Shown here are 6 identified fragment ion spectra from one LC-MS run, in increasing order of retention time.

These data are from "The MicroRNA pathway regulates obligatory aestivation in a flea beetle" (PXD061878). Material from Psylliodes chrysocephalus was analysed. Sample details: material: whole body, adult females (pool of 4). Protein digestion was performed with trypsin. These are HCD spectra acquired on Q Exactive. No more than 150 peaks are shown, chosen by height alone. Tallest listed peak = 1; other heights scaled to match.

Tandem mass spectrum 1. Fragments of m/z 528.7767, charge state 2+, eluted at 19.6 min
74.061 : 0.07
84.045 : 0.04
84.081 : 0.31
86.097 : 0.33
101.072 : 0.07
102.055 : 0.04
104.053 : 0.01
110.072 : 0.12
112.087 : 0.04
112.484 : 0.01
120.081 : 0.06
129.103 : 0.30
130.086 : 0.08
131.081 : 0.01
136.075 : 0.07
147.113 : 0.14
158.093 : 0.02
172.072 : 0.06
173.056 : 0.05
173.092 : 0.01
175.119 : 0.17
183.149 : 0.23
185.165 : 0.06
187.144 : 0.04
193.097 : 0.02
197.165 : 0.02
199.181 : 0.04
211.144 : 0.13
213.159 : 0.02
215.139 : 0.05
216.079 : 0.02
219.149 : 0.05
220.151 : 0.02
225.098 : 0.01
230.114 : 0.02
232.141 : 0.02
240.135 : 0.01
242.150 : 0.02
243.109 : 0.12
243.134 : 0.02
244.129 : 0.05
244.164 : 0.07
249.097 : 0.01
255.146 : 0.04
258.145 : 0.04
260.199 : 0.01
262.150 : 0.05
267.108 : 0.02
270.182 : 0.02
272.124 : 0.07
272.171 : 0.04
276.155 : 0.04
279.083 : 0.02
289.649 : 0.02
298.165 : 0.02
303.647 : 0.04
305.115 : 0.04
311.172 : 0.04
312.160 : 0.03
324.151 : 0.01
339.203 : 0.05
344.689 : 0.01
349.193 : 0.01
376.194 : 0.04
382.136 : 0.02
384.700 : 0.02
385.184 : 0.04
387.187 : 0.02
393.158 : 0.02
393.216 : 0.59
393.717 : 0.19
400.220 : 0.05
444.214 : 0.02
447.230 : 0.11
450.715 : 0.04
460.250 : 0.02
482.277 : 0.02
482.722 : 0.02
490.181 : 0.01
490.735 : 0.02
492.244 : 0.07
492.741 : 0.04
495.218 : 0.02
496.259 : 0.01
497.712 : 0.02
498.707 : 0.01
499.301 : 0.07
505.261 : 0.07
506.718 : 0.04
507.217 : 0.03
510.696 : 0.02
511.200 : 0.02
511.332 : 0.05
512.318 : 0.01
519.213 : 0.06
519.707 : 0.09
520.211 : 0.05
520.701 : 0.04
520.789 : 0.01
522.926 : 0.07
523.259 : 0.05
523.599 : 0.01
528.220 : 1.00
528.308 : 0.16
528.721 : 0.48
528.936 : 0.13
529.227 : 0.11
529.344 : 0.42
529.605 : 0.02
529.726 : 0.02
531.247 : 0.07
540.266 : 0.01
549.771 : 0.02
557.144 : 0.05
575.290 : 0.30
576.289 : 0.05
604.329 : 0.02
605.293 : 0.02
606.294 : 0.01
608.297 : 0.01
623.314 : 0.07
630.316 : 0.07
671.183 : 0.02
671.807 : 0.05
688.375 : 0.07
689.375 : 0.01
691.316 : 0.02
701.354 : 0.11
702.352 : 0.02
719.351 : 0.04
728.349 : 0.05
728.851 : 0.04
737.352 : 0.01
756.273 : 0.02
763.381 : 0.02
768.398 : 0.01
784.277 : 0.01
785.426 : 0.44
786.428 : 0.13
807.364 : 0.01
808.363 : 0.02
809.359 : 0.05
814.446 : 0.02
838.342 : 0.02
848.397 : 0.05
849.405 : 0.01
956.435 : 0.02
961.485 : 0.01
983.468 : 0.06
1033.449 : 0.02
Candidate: N[+0.9840]GVPIQASNR
Certainty: 0.95
Matched intensity: 28% | Protein match: Titin (PSYICH_LOCUS13344, A0A9P0D1M7) | Neutral mass: 1055.539 Da
Annotation: y7^2+ 393.216, y7 785.426, Imm-L/I 86.097, y5 575.290, y7^2+ isotope 393.717, y1 175.119, y7 isotope 786.428, y4 447.230, Imm-Q 101.072, y6 688.375, b3 272.124, y5 isotope 576.289, a3 244.129, b2 173.056, internal IQAS 400.220, internal PIQ 339.203, Imm-R-NH3 112.087, y3 376.194, Imm-Q-NH3 84.045, y7-NH3^2+ 384.700, y1-NH3 158.093, y6^2+ 344.689, y6 isotope 689.375

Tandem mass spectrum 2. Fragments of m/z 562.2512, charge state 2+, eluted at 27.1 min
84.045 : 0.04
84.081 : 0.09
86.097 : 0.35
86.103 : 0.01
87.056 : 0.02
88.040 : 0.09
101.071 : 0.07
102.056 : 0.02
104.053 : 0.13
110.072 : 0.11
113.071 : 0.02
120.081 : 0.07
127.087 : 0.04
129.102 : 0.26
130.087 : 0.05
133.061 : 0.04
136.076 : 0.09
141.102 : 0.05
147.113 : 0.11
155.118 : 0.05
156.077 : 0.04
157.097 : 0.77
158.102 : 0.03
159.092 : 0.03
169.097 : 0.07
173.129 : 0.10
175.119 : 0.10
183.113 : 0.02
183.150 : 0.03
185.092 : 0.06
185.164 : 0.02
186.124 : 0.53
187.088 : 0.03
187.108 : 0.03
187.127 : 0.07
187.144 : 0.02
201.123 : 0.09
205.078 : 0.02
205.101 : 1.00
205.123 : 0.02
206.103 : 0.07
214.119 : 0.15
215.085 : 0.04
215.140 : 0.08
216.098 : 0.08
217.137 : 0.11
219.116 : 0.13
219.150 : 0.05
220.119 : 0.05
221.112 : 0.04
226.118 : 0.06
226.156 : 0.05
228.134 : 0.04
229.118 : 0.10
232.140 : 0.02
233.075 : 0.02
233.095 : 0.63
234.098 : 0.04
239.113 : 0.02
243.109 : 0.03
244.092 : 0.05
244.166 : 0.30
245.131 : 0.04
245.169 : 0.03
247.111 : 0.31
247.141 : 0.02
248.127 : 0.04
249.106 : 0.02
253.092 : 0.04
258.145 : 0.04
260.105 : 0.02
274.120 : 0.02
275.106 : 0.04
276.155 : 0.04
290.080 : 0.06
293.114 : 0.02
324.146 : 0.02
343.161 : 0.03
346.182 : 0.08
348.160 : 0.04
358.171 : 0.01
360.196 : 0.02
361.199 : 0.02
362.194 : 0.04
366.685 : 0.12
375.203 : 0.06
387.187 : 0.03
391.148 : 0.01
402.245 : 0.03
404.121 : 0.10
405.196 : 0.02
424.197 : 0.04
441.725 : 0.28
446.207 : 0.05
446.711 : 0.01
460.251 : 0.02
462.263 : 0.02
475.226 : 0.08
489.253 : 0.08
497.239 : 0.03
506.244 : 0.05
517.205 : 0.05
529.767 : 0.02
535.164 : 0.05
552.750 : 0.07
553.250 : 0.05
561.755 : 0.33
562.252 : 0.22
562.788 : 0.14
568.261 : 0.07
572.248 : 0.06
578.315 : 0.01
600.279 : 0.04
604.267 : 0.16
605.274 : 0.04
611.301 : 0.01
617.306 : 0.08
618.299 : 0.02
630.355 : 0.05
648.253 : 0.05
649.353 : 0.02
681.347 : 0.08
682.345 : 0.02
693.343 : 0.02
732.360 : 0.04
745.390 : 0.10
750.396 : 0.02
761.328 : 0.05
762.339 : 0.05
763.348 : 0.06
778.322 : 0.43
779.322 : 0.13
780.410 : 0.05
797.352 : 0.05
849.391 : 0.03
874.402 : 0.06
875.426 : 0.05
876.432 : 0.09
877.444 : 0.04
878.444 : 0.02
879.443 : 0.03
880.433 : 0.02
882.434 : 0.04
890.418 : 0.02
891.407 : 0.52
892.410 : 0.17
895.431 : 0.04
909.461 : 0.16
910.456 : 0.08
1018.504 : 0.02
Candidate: TMIC[+57.0215]Q[+0.9840]NMPK
Certainty: 0.90
Also possible: TMIC[+57.0215]QN[+0.9840]MPK (0.05)
The peaks do not settle the modification site.
Matched intensity: 40% | Protein match: Uncharacterized protein (PSYICH_LOCUS2493, A0A9P0CHA6) | Neutral mass: 1122.488 Da
Annotation (first sequence): a2 205.101, b2 233.095, y7 891.407, y6 778.322, Imm-L/I 86.097, y2 244.166, y1-H2O 129.102, precursor^2+ 562.252, y7 isotope 892.410, y6 isotope 779.322, Imm-M 104.053, y1 147.113, internal C[+57.0215]Q[+0.9840]N 404.121, Imm-K-NH3 84.081, b3 346.182, y4 489.253, a2 isotope 206.103, y3 375.203, internal IC[+57.0215]Q[+0.9840]N 517.205, y2-H2O 226.156, internal C[+57.0215]Q[+0.9840]NM 535.164, y1-NH3 130.087, y7^2+ 446.207, b2 isotope 234.098, b2-H2O 215.085, y4^2+ 245.131, y2 isotope 245.169, Imm-N 87.056, y7^2+ isotope 446.711

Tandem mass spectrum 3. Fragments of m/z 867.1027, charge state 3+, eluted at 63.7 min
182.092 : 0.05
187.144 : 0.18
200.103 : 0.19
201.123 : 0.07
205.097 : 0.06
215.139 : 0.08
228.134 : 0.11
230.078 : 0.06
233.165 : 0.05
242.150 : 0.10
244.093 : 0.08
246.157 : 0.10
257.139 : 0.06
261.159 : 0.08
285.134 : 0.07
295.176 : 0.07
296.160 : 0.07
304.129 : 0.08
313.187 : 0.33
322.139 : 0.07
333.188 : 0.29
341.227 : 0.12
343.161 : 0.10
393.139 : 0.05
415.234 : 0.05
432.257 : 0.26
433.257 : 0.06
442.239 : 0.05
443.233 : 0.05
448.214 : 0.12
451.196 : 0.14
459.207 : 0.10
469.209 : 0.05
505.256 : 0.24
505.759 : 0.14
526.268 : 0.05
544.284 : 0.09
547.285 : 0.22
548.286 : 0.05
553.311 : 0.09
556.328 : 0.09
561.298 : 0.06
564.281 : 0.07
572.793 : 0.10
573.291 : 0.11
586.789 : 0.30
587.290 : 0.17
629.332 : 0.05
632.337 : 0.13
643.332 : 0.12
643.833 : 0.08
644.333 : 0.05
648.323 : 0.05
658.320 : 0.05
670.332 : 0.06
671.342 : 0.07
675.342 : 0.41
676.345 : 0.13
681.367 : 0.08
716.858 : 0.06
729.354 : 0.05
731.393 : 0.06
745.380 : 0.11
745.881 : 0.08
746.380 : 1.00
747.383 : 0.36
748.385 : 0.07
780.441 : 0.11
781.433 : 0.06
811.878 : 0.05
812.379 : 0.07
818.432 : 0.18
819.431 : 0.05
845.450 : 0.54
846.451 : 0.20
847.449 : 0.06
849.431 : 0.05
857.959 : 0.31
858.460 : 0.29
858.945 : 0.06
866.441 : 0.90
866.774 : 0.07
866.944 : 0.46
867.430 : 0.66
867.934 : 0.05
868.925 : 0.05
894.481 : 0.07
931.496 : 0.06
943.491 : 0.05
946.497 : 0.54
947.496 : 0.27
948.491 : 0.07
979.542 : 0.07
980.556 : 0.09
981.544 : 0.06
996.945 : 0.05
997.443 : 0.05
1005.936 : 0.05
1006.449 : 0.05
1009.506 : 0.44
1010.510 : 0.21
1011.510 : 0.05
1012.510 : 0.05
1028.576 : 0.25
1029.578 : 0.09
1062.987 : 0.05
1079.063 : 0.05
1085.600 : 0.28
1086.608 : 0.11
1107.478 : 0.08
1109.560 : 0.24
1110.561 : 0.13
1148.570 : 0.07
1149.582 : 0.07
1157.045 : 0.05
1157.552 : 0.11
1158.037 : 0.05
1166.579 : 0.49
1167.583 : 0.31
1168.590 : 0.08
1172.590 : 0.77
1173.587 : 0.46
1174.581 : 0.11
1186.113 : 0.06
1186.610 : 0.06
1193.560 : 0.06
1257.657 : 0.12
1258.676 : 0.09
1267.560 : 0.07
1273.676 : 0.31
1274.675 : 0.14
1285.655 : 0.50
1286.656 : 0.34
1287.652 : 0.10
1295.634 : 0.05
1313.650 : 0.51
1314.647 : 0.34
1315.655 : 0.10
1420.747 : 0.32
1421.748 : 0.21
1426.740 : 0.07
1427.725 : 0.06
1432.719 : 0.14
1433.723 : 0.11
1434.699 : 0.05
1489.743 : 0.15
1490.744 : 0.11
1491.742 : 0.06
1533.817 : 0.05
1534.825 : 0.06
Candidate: AIRPDQVNDYIFGYTVAQDVSAR picked at isotope +1
Certainty: 0.99
Matched intensity: 55% | Protein match: Fumarylacetoacetase-like C-terminal domain-containing protein (PSYICH_LOCUS14437, A0A9P0DC59) | Neutral mass: 2598.286 Da (M+1 peak)
Annotation: y7 746.380, y9 946.497, y8 845.450, y12 1313.650, b11 1285.655, y11 1166.579, b9 1009.506, y6 675.342, y7 isotope 747.383, b11 isotope 1286.656, y12 isotope 1314.647, y11 isotope 1167.583, b10^2+ 586.789, y3 333.188, y9 isotope 947.496, y4 432.257, b9^2+ 505.256, y10 1109.560, y5 547.285, b9 isotope 1010.510, y8 isotope 846.451, internal AQ 200.103, b10^2+ isotope 587.290, b13 1489.743, b12 1432.719, b9^2+ isotope 505.759, y10 isotope 1110.561, y6 isotope 676.345, b11^2+ 643.332, b3 341.227, a11 1257.657, b13 isotope 1490.744, b12 isotope 1433.723, internal QV 228.134, b7 780.441, b13^2+ 745.380, internal DQV 343.161, b11 2nd isotope 1287.652, y12 2nd isotope 1315.655, y2 246.157, b5 553.311, b13^2+ isotope 745.881, internal DQ 244.093, b11^2+ isotope 643.833, internal GYT-H2O 304.129, y11 2nd isotope 1168.590, b6 681.367, internal IF 261.159, y11-H2O 1148.570, precursor^3+ 866.774, b8 894.481, y13 1426.740, y9 2nd isotope 948.491, internal GYT 322.139, y7 2nd isotope 748.385, y11-H2O isotope 1149.582, internal TV 201.123, y8 2nd isotope 847.449, internal FG 205.097, b12^2+ 716.858, y4 isotope 433.257, internal ND 230.078, b13 2nd isotope 1491.742, y4-NH3 415.234, y12-H2O 1295.634, b9 2nd isotope 1011.510, internal NDY 393.139, y6-NH3 658.320, internal IF-CO 233.165, y12-H2O^2+ 648.323, y5 isotope 548.286, y7-NH3 729.354, b9 3rd isotope 1012.510, b11^2+ 2nd isotope 644.333, internal FGYT 469.209

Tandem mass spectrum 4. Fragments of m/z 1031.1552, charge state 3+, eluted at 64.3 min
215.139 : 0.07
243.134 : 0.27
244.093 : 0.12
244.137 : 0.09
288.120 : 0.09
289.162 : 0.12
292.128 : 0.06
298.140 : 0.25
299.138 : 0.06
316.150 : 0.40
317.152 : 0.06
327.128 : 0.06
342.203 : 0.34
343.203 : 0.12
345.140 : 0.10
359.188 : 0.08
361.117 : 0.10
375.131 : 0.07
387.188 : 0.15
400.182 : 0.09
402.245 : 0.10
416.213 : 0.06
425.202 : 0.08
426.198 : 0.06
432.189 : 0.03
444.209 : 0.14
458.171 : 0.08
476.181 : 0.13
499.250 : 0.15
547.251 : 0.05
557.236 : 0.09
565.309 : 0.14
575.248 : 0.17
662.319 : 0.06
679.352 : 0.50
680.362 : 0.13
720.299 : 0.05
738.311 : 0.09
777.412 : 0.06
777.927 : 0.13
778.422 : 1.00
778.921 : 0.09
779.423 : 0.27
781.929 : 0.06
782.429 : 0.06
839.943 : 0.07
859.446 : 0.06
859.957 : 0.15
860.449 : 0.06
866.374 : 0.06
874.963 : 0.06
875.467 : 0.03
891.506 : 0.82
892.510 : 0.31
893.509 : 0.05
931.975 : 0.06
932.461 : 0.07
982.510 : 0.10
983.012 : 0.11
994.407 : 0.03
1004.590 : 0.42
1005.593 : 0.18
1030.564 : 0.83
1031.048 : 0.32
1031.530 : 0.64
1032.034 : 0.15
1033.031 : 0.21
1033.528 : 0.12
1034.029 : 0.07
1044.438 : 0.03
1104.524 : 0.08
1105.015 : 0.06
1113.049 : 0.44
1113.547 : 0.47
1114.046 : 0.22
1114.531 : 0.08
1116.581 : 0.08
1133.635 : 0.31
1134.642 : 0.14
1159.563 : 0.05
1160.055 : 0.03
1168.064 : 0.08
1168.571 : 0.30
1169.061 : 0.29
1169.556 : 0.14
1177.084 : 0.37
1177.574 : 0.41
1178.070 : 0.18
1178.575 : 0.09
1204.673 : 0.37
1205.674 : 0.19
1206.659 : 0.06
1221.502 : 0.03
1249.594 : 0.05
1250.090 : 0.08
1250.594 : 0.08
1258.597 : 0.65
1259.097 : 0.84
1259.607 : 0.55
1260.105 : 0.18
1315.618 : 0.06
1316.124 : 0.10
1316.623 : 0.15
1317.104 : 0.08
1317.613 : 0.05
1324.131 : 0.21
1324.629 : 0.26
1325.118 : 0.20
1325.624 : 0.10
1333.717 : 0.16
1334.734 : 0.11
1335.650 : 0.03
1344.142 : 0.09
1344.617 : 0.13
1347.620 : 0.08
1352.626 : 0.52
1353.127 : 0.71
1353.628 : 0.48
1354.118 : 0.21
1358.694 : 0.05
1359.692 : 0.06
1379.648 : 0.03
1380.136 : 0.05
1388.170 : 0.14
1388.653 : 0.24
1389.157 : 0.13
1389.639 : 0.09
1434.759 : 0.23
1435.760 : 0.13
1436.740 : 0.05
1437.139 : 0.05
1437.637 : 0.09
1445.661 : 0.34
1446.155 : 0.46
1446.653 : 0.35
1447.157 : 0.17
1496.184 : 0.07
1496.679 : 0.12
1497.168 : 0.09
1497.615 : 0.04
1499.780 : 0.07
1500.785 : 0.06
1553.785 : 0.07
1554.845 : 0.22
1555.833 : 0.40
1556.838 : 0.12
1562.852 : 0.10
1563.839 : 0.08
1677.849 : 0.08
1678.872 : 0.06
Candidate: VTDAGMYQC[+57.0215]TTNADKTEAEIIVNYLNR picked at isotope +1
Certainty: 0.99
Matched intensity: 69% | Protein match: non-specific serine/threonine protein kinase (PSYICH_LOCUS4557, A0A9P0CR31) | Neutral mass: 3090.444 Da (M+1 peak)
Annotation: y6 778.422, y21^2+ isotope 1259.097, y7 891.506, y23^2+ isotope 1353.127, y21^2+ 1258.597, y21^2+ 2nd isotope 1259.607, y23^2+ 1352.626, y5 679.352, y23^2+ 2nd isotope 1353.628, y19^2+ isotope 1113.547, y25^2+ isotope 1446.155, y19^2+ 1113.049, y8 1004.590, b3 316.150, y20^2+ 1177.084, y10 1204.673, y25^2+ 2nd isotope 1446.653, y25^2+ 1445.661, y9 1133.635, y7 isotope 892.510, y20-NH3^2+ 1168.571, internal EI 243.134, y6 isotope 779.423, y22^2+ isotope 1324.629, b3-H2O 298.140, y12 1434.759, y19^2+ 2nd isotope 1114.046, y23^2+ 3rd isotope 1354.118, y22^2+ 1324.131, y18^2+ 1033.031, y10 isotope 1205.674, y8 isotope 1005.593, y21^2+ 3rd isotope 1260.105, b6 575.248, y25^2+ 3rd isotope 1447.157, y11 1333.717, b4 387.188, y22-NH3^2+ 2nd isotope 1316.623, y4 565.309, b5 444.209, y24^2+ 1388.170, y9 isotope 1134.642, y12 isotope 1435.760, y5 isotope 680.362, y18^2+ isotope 1033.528, internal DAG 244.093, y2 289.162, y26^2+ isotope 1496.679, y17^2+ isotope 983.012, internal TDAG 345.140, y3 402.245, y13 1562.852, y17^2+ 982.510, y22-NH3^2+ isotope 1316.124, internal EI isotope 244.137, y25-NH3^2+ isotope 1437.637, internal TDA 288.120, b7 738.311, b6-H2O 557.236, y23-NH3^2+ 1344.142, y26^2+ 2nd isotope 1497.168, y21-H2O^2+ isotope 1250.090, y19-NH3^2+ 1104.524, y21-H2O^2+ 2nd isotope 1250.594, y20-H2O^2+ 1168.064, internal EI-CO 215.139, y18^2+ 2nd isotope 1034.029, internal DAGM 375.131, y26^2+ 1496.184, y15^2+ 874.963, b3 isotope 317.152, y16^2+ 931.975, y13^2+ isotope 782.429, y13^2+ 781.929, y22-NH3^2+ 1315.618, a5 416.213, b5-H2O 426.198, b8 866.374, internal YQ 292.128, y5-NH3 662.319, a6 547.251, y7 2nd isotope 893.509, y21-H2O^2+ 1249.594, b7-H2O 720.299, y25-NH3^2+ 1437.139, y15^2+ isotope 875.467, y24-NH3^2+ 1379.648

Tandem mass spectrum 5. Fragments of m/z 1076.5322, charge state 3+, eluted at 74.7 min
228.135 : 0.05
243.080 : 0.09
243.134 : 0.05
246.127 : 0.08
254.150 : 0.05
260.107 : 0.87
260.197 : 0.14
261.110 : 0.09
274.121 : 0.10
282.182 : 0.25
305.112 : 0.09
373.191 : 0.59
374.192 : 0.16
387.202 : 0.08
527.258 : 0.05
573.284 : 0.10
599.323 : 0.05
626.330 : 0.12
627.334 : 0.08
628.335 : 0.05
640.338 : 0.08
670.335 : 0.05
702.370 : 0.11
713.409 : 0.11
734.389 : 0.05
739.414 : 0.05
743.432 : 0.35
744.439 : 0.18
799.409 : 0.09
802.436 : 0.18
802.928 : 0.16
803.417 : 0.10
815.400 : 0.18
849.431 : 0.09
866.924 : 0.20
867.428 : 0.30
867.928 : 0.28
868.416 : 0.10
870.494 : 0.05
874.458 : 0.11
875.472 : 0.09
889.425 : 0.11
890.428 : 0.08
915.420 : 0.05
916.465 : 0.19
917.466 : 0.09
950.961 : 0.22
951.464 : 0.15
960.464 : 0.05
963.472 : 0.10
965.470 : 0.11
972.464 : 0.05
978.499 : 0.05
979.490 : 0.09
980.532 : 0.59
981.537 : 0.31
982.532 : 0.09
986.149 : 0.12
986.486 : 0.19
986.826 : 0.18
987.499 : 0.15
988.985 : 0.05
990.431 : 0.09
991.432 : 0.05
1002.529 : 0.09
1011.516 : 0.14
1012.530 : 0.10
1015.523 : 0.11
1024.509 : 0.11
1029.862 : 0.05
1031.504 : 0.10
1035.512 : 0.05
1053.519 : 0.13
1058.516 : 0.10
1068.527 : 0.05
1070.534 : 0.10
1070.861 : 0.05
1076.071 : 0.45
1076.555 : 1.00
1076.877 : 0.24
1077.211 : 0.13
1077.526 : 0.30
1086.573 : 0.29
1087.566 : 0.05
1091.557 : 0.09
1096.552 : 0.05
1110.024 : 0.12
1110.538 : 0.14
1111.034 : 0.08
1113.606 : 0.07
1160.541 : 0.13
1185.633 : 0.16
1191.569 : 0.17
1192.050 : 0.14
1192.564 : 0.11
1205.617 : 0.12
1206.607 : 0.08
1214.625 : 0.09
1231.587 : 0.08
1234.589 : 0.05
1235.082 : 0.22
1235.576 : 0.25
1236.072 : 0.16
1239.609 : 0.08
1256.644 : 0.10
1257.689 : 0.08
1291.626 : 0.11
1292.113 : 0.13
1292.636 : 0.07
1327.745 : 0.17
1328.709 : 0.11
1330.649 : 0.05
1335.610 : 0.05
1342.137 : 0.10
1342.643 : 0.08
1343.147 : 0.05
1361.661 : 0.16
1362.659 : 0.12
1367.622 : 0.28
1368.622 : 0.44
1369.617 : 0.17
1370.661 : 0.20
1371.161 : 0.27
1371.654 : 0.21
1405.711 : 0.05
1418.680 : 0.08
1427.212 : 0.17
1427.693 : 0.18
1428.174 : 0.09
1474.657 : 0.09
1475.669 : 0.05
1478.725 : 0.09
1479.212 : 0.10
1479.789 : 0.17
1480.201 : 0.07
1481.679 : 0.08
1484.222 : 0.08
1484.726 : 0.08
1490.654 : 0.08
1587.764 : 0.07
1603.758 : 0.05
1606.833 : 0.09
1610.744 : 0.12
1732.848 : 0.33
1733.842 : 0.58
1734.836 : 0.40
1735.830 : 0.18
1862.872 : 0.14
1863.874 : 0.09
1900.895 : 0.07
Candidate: VC[+57.0215]ILGTLSYN[+0.9840]ELEPSTLC[+57.0215]YHMPSGIEIK picked at isotope +2
Certainty: 0.90
Matched intensity: 35% | Protein match: Uncharacterized protein (PSYICH_LOCUS1203, A0A9P0CDQ3) | Neutral mass: 3226.575 Da (M+2 peak)
Annotation: b2 260.107, b3 373.191, y15 isotope 1733.842, y15 2nd isotope 1734.836, y7 743.432, y15 1732.848, y15^2+ isotope 867.428, y15^2+ 2nd isotope 867.928, y24^2+ isotope 1371.161, y21^2+ isotope 1235.576, y21^2+ 1235.082, y24^2+ 2nd isotope 1371.654, y24^2+ 1370.661, y15^2+ 866.924, y7 isotope 744.439, y15 3rd isotope 1735.830, y20^2+ 1191.569, y25^2+ 1427.212, y24-H2O^2+ 1361.661, y21^2+ 2nd isotope 1236.072, b3 isotope 374.192, y2 260.197, y9 1011.516, b6-H2O 626.330, y19^2+ 1110.024, y22^2+ 1291.626, y23^2+ 1342.137, y17-NH3^2+ 979.490, b2 isotope 261.110, y23^2+ isotope 1342.643, b6-H2O isotope 627.334, y25-NH3^2+ 1418.680, b7-H2O 739.414, b6-H2O 2nd isotope 628.335, y23^2+ 2nd isotope 1343.147

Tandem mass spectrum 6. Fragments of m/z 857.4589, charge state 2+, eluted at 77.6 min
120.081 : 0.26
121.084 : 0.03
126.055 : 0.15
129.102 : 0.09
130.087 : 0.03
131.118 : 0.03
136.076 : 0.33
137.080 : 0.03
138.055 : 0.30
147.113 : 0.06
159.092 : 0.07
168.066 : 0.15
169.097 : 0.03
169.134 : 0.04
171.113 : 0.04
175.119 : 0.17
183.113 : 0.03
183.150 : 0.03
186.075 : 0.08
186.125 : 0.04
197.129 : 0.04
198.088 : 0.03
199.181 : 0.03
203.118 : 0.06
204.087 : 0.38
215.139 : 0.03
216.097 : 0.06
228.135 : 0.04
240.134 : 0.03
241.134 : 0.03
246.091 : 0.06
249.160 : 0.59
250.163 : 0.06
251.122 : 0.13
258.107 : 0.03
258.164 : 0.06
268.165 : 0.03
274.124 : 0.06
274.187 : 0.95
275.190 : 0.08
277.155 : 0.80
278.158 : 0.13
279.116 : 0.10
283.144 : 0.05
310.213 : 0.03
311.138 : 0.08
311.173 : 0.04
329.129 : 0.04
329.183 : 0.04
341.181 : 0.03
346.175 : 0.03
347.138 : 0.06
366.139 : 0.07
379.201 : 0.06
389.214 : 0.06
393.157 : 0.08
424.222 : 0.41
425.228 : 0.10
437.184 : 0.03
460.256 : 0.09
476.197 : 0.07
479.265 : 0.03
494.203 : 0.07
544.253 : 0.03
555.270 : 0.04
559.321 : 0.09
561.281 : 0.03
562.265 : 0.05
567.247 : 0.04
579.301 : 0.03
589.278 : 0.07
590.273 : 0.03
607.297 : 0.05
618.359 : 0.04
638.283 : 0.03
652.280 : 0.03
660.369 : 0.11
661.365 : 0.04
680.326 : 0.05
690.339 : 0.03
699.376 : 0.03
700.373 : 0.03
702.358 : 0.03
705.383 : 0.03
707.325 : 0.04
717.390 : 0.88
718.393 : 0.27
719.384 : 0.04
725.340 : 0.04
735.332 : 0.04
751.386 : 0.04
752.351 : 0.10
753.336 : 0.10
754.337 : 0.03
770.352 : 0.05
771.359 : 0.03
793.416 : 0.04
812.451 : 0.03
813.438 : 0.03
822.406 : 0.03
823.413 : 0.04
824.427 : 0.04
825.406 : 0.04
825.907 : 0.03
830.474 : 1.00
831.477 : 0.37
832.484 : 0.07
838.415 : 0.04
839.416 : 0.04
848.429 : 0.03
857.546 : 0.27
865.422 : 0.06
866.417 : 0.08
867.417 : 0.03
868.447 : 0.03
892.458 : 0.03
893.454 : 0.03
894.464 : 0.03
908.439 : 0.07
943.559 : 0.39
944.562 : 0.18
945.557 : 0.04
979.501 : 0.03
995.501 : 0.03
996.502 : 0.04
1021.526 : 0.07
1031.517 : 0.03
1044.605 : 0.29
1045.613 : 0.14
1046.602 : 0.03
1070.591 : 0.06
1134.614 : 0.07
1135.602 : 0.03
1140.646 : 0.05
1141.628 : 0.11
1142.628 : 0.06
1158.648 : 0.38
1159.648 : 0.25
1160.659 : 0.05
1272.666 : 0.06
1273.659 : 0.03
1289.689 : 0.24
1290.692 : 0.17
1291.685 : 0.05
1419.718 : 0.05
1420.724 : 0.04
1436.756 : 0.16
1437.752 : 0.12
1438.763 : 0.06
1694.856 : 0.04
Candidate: LYFMNTIIGTVADVR picked at isotope +1
Certainty: 0.99
Matched intensity: 72% | Protein match: Aminomethyltransferase (PSYICH_LOCUS4808, A0A9P0CNX5) | Neutral mass: 1712.903 Da (M+1 peak)
Annotation: y8 830.474, y2 274.187, y7 717.390, b2 277.155, a2 249.160, b3 424.222, y9 943.559, y11 1158.648, y8 isotope 831.477, Imm-Y 136.076, y10 1044.605, y7 isotope 718.393, Imm-F 120.081, y11 isotope 1159.648, y12 1289.689, y9 isotope 944.562, y1 175.119, y12 isotope 1290.692, y13 1436.756, y10 isotope 1045.613, b2 isotope 278.158, internal FM-CO 251.122, y13 isotope 1437.752, y6 660.369, y11-NH3 1141.628, internal FM 279.116, b3 isotope 425.228, b6-H2O 752.351, b6-NH3 753.336, y4 460.256, y5 559.321, y2 isotope 275.190, internal FMN 393.157, b7-NH3 866.417, internal YF 311.138, y8 2nd isotope 832.484, internal MN 246.091, a2 isotope 250.163, internal NT 216.097, internal MNT 347.138, b7-H2O 865.422, y13 2nd isotope 1438.763, y3 389.214, y12-NH3 1272.666, y11-NH3 isotope 1142.628, y13-NH3 1419.718, internal YF-CO 283.144, y12 2nd isotope 1291.685, y11 2nd isotope 1160.659, y11-H2O 1140.646, b6 770.352, internal TI-H2O 197.129, internal IG 171.113, internal NTI-H2O 311.173, internal NTI 329.183, y13-NH3 isotope 1420.724, internal MNT-H2O 329.129, b7-NH3 isotope 867.417, b6-NH3 isotope 754.337, y12-NH3 isotope 1273.659, internal NT-H2O 198.088, Imm-F isotope 121.084, b6 isotope 771.359, y7-H2O 699.376, internal TI 215.139, b8-NH3 979.501, b5-NH3 652.280, Imm-Y isotope 137.080